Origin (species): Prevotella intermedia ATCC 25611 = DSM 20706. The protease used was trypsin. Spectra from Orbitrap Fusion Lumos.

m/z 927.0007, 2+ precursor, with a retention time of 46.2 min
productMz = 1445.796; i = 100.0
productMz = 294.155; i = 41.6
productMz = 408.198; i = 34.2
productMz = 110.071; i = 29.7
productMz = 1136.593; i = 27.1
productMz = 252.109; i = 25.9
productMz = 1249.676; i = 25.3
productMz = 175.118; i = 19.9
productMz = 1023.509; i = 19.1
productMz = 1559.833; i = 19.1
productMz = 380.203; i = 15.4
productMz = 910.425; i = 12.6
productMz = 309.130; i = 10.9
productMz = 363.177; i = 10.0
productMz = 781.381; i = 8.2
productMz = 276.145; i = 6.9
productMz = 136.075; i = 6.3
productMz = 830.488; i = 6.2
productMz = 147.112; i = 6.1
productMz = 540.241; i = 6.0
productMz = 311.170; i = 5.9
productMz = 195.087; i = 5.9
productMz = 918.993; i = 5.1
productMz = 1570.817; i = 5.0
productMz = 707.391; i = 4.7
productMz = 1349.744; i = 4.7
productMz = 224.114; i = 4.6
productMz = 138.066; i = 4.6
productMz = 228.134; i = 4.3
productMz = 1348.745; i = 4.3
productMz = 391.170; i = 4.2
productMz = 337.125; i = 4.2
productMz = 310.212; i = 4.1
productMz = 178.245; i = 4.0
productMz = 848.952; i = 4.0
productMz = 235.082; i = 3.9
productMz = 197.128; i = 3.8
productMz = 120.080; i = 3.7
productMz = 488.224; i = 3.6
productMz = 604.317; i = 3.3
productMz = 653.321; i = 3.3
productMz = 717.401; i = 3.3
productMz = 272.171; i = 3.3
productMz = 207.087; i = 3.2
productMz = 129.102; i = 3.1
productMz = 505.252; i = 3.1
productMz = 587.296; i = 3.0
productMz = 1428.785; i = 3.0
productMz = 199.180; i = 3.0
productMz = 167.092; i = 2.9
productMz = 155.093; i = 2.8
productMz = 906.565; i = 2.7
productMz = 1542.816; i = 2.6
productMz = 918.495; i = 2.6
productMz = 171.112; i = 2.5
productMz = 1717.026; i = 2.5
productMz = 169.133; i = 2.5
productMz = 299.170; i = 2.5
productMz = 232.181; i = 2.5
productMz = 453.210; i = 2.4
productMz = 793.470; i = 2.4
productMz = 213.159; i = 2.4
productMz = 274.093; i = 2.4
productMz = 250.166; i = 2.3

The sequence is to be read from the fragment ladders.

The precursor ion (m/z 927.0007, charge 2+) has a neutral mass of 1851.987 Da.

y ladder (C-terminus first), start = water + proton (19.018):
y1 175.118: +156.100 = R
y3 453.210: +278.092 = a gap consistent with D + Y, or F + M, or M + M(+15.99)
y4 540.241: +87.031 = S
y5 653.321: +113.080 = L/I
y6 781.381: +128.060 = Q
y7 910.425: +129.044 = E
y8 1023.509: +113.084 = L/I
y9 1136.593: +113.084 = L/I
y10 1249.676: +113.083 = L/I
y11 1348.745: +99.069 = V
y12 1445.796: +97.051 = P
y13 1559.833: +114.037 = N
Mass difference, last y ion to MH+: 293.16 = a gap consistent with H + R

b-ion series, N-terminus onward, starting at 1.007 (a proton):
b? 294.155: +293.148 = a gap consistent with H + R
b? 408.198: +114.043 = N
b? 505.252: +97.054 = P
b? 604.317: +99.065 = V
b? 717.401: +113.084 = L/I
b? 830.488: +113.087 = L/I

From these steps alone: (293.148 Da)NPVLLLEQLS(278.092 Da)R. Mass does not tell L from I, so L stands for either.

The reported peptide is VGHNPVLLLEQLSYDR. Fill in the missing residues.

VGH weighs 293.149, for the gap of 293.148.
YD weighs 278.090, for the gap of 278.092.
Peptide mass: 1851.984 Da (calculated).

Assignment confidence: confident, 99%
Peaks accounted for: 110.071 imm(H), 129.102 a2, 136.075 imm(Y), 167.092 int. GH-CO, 169.133 int. PV-CO, 175.118 y1, 195.087 int. GH, 197.128 int. PV, 213.159 int. VL, 224.114 int. HN-CO, 252.109 int. HN, 276.145 b3-H2O, 294.155 b3, 309.130 int. GHN, 310.212 int. PVL, 311.170 int. NPV, 380.203 a4, 391.170 b4-NH3, 408.198 b4, 453.210 y3, 488.224 b5-NH3, 505.252 b5, 540.241 y4, 587.296 b6-NH3, 604.317 b6, 653.321 y5, 717.401 b7, 781.381 y6, 830.488 b8, 848.952 y14 2+, 910.425 y7, 1023.509 y8, 1136.593 y9, 1249.676 y10, 1348.745 y11, 1349.744 y11 M+1, 1445.796 y12, 1542.816 y13-NH3, 1559.833 y13